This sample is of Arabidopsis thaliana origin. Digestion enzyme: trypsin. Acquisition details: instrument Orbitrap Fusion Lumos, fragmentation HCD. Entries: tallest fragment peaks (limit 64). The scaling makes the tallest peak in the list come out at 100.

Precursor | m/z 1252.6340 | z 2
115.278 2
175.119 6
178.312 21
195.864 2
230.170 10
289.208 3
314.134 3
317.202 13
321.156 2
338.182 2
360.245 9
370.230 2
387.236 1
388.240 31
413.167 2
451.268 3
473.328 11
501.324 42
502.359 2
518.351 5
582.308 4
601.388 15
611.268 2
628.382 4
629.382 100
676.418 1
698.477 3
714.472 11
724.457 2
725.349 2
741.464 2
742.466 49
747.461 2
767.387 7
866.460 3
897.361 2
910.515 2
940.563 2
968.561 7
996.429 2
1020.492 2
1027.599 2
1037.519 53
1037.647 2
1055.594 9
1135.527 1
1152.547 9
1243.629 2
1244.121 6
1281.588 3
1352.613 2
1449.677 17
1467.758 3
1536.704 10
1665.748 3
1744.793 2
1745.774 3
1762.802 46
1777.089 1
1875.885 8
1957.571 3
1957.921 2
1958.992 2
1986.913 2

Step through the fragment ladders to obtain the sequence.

Precursor: m/z 1252.6340; charge: 2+; neutral mass: 2503.253 Da.

The y series goes from the C-terminus, and its starting value is water plus a proton (19.018):
y1 175.119: +156.101 = R
y2 338.182: +163.063 = Y
y3 451.268: +113.086 = L/I
y4 582.308: +131.040 = M
y6 767.387: +185.079 = a gap, perhaps A + N, or G + Q
y7 866.460: +99.073 = V
y9 1037.519: +171.059 = a gap, perhaps G + N
y10 1152.547: +115.028 = D
y11 1281.588: +129.041 = E
y13 1449.677: +168.089 = a gap, perhaps A + P
y14 1536.704: +87.027 = S
y15 1665.748: +129.044 = E
y16 1762.802: +97.054 = P
y17 1875.885: +113.083 = L/I
From the last y ion to the whole peptide (MH+): 628.38 = residues not identified by this step

b series, read from the N-terminus, starting from a proton (1.007):
b1 317.202: +316.195 = S with the terminal +229.16
b2 388.240: +71.038 = A
b3 501.324: +113.084 = L/I
b4 629.382: +128.058 = Q
b5 742.466: +113.084 = L/I
b7 968.561: +226.095 = a gap, perhaps E + P
b8 1055.594: +87.033 = S
b(n) 1467.758: +412.164 = residues not identified by this step

Result: [TMT6plex]-SALQLPES(168.089 Da)ED(171.059 Da)V(185.079 Da)MLYR, incomplete where a mass is shown. L stands for leucine or isoleucine, which have the same mass.

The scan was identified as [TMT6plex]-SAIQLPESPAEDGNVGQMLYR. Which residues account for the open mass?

168.089: PA, 168.090 by calculation
171.059: GN, 171.064 by calculation
185.079: GQ, 185.080 by calculation
The whole peptide comes to 2503.258 Da, against 2503.253 measured.

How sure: 0.99
Interpreted peaks: y_1 at 175.119, cleaved tag at 230.170, a_1 at 289.208, internal PES at 314.134, b_1 at 317.202, y_2-17 at 321.156, y_2 at 338.182, a_2 at 360.245, b_2-18 at 370.230, b_2 at 388.240, internal PAED at 413.167, y_3 at 451.268, a_3 at 473.328, b_3 at 501.324, y_4 at 582.308, a_4 at 601.388, internal PESPAE at 611.268, b_4 at 629.382, a_5 at 714.472, b_5-18 at 724.457, y_13^2+ at 725.349, b_5 at 742.466, y_6 at 767.387, y_7 at 866.460, a_7 at 940.563, b_7 at 968.561, y_9-17 at 1020.492, a_8 at 1027.599, y_9 at 1037.519, b_8 at 1055.594, y_10-17 at 1135.527, y_10 at 1152.547, prec-18^2+ at 1243.629, prec-17^2+ at 1244.121, y_11 at 1281.588, y_13 at 1449.677, b_12 at 1467.758, y_14 at 1536.704, y_15 at 1665.748, y_16-18 at 1744.793, y_16-17 at 1745.774, y_16 at 1762.802, y_17 at 1875.885, y_18-17 at 1986.913